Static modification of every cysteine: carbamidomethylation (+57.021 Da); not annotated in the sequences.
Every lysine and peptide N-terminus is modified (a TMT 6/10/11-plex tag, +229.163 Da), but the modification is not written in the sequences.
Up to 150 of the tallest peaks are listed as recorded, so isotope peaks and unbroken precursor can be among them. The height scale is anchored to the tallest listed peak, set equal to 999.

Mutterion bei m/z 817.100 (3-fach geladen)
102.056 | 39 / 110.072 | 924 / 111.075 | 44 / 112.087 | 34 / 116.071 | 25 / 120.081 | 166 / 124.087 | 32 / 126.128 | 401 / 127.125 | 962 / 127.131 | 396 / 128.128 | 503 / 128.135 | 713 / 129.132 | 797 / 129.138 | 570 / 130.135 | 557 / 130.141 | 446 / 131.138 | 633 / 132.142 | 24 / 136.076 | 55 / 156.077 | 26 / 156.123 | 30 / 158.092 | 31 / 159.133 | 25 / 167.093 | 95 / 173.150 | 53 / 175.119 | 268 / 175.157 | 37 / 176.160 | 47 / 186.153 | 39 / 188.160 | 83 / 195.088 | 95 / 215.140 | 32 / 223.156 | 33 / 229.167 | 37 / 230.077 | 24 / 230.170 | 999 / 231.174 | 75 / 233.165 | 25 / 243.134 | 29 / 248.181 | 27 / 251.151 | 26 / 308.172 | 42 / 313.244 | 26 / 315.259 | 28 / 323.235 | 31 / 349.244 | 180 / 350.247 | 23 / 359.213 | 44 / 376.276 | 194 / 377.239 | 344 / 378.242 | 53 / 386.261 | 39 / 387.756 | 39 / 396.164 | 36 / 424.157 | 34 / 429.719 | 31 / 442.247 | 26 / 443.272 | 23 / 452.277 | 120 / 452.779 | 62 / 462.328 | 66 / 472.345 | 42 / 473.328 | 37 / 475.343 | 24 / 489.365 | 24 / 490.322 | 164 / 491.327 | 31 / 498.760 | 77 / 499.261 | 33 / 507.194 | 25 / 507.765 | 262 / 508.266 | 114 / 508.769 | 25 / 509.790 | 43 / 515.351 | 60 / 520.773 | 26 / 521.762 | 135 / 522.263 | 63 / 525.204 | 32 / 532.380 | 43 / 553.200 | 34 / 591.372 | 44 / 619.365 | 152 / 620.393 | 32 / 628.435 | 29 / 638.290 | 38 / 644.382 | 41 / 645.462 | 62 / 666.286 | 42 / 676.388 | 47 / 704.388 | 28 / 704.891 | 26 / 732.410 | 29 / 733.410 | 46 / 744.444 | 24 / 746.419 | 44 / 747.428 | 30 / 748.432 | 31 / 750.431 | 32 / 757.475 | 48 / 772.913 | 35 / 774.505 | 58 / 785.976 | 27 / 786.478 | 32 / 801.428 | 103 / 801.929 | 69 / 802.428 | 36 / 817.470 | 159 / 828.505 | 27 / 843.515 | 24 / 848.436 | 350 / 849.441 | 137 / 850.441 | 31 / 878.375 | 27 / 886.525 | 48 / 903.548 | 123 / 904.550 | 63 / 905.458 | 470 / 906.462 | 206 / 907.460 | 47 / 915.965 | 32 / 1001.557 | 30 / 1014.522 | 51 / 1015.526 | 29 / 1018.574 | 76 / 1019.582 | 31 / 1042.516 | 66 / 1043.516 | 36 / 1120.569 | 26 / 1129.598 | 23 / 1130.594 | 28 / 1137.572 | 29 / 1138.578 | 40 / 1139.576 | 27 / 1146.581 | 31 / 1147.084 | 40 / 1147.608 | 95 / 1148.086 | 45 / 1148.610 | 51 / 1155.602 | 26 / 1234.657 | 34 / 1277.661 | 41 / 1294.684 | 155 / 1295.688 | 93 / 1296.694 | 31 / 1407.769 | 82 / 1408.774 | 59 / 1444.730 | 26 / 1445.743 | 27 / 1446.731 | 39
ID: FIEGGDGHLFEDEEIKR
Match probability: 99%
Molecular formula: C104[13C]8H171N25[15N]2O34
Share of listed intensity explained: 83%
Bonds covered: 16 of 16
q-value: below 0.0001
From protein: Periostin (Postn, Q62009)
Observed mass: 2448.278 Da
Order not shown by the fragments: none
Peak identities:
imm(E)	102.056
imm(H)	110.072
imm(H) M+1	111.075
imm(R-NH3)	112.087
imm(F)	120.081
reporter ion	126.128
reporter ion	127.125
reporter ion	127.131
reporter ion	128.128
reporter ion	128.135
reporter ion	129.132
reporter ion	129.138
reporter ion	130.135
reporter ion	130.141
reporter ion	131.138
reporter ion M+1	132.142
y1-NH3	158.092
int. GH-CO	167.093
y1	175.119
int. GH	195.088
int. IE-CO	215.140
int. HL-CO	223.156
int. GGD	230.077
intact tag	230.170
intact tag M+1	231.174
int. IE	243.134
int. HL	251.151
int. GHL	308.172
y3++	323.235
a1	349.244
a1 M+1	350.247
b1	377.239
b1 M+1	378.242
y4++	387.756
y5-H2O++	443.272
y5++	452.277
y5++ M+1	452.779
a2	462.328
b2	490.322
b2 M+1	491.327
y6++	509.790
y2-NH3	515.351
b8++	521.762
b8++ M+1	522.263
y2	532.380
a3	591.372
b3	619.365
y3-NH3	628.435
y3	645.462
b4	676.388
y9++	704.388
y9++ M+1	704.891
b5	733.410
y4-NH3	757.475
y10++	772.913
y4	774.505
y11++	801.428
y11++ M+1	801.929
y11++ M+2	802.428
b6	848.436
b6 M+1	849.441
b6 M+2	850.441
y5-NH3	886.525
y5	903.548
y5 M+1	904.550
b7	905.458
b7 M+1	906.462
b7 M+2	907.460
y14++	915.965
y6-NH3	1001.557
a8	1014.522
a8 M+1	1015.526
y6	1018.574
y6 M+1	1019.582
b8	1042.516
b8 M+1	1043.516
y7-H2O	1129.598
y7-NH3	1130.594
y7	1147.608
y7 M+1	1148.610
b9	1155.602
y8-NH3	1277.661
y8	1294.684
y8 M+1	1295.688
y8 M+2	1296.694
y9	1407.769
y9 M+1	1408.774

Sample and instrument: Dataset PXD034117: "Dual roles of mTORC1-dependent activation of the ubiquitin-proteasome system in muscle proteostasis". Organism of origin: Mus musculus. Sample conditions: material: skeletal muscle. Cleavage enzyme: trypsin. MS instrument: Q Exactive HF.